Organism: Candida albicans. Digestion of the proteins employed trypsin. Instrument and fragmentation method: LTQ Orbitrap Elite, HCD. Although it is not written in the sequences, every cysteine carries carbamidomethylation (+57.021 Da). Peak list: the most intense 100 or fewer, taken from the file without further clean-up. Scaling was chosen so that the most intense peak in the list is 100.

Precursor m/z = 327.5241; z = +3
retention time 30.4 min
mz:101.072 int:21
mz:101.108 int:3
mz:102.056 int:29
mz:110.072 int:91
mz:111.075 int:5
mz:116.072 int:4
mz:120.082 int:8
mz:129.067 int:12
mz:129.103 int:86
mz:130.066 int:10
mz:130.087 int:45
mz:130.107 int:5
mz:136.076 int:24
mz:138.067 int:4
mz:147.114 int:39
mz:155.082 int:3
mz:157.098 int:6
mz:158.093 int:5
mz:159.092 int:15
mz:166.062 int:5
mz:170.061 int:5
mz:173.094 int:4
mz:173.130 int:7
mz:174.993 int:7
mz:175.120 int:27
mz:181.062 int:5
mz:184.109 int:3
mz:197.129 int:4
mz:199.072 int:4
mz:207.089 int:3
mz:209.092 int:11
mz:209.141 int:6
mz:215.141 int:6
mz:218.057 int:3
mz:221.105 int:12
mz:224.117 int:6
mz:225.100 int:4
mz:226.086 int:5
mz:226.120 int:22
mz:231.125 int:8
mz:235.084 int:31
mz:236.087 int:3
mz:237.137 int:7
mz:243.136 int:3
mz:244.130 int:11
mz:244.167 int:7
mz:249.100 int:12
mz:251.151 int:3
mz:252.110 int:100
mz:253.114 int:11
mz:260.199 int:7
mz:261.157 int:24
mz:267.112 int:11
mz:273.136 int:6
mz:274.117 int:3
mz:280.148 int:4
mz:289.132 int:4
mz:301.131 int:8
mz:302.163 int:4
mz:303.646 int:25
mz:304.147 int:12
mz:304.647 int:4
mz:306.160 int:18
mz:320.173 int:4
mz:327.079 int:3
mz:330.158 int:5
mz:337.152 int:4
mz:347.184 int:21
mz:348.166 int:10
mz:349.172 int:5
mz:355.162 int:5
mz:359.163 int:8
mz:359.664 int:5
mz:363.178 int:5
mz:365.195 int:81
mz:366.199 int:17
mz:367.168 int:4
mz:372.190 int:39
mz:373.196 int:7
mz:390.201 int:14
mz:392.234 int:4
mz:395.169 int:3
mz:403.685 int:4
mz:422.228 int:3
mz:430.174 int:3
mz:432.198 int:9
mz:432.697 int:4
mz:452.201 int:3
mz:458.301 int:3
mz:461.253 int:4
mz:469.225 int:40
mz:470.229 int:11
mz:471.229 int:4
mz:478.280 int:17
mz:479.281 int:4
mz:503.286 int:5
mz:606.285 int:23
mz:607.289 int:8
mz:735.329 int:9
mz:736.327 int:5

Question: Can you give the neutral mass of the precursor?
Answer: From (m/z − 1.00728) × 3 we get 979.550 Da.

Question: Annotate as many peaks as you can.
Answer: 147.114 (y1), 261.157 (y2), 390.201 (y3), 503.286 (y4), 252.110 (b2), 365.195 (b3), 478.280 (b4), 129.103 (y1-18), 130.087 (y1-17), 244.130 (y2-17), 372.190 (y3-18), 235.084 (b2-17), 347.184 (b3-18), 348.166 (b3-17), 461.253 (b4-17), 224.117 (a2), 215.141 (int IE-28), 243.136 (int IE), 251.151 (int HI), 101.108 (Imm-K), 102.056 (Imm-E), 110.072 (Imm-H), 111.075 (Imm-H M+1), 130.107 (y1-18 M+1), 236.087 (b2-17 M+1), 253.114 (b2 M+1), 349.172 (b3-17 M+1), 366.199 (b3 M+1), 373.196 (y3-18 M+1), 479.281 (b4 M+1)

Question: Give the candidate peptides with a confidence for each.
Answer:
* NHILIENK - 0.99

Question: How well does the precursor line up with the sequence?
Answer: With a calculated m/z of 327.5223, the error comes to +5.5 ppm.

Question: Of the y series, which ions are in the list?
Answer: y1, y2, y3 and y4.